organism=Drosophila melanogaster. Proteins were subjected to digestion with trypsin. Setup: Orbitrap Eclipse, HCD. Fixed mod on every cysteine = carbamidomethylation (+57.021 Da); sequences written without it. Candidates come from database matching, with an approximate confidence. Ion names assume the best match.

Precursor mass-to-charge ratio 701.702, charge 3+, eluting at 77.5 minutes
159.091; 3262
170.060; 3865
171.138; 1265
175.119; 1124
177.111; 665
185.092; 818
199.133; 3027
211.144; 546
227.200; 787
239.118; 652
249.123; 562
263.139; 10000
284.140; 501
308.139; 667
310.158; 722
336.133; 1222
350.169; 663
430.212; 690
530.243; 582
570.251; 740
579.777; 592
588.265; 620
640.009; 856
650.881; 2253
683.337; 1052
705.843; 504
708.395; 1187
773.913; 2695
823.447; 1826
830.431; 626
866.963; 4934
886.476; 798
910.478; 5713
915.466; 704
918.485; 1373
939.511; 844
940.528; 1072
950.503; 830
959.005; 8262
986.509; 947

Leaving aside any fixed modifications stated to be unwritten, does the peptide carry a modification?
No modification to report.

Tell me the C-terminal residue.
R = arginine.

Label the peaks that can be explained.
- 175.119: y1 +R
- 918.485: y8
- 650.881: y11^2 +LLR
- 708.395: y12^2 +D
- 773.913: y13^2 +M
- 823.447: y14^2 +V
- 866.963: y15^2 +S
- 910.478: y16^2 +S
- 959.005: y17^2 +P
- 284.140: b2 +WP
- 185.092: internal PS
- 249.123: internal TF
- 159.091: immonium W

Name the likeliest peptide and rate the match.
WPSSVMDLLRPTFPGMLR
Confidence in the match: near certain, 99%
Other contenders: none found

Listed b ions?
b2.